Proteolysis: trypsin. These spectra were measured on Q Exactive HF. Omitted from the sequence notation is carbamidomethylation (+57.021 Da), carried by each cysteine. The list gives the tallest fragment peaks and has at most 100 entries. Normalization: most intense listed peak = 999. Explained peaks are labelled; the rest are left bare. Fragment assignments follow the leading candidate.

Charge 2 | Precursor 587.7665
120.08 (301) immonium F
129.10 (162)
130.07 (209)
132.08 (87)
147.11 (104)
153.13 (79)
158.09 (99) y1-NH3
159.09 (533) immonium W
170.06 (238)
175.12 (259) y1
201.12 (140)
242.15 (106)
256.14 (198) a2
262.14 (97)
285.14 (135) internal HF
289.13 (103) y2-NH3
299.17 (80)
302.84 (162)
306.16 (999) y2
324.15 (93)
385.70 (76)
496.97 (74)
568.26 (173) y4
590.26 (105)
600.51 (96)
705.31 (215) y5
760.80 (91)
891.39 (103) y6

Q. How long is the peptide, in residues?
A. It has 8 residues.

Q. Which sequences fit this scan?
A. WPWHFDMR (prob. 99%)

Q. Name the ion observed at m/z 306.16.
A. m/z 306.16: y2, the last 2 residues (MR), charge 1+.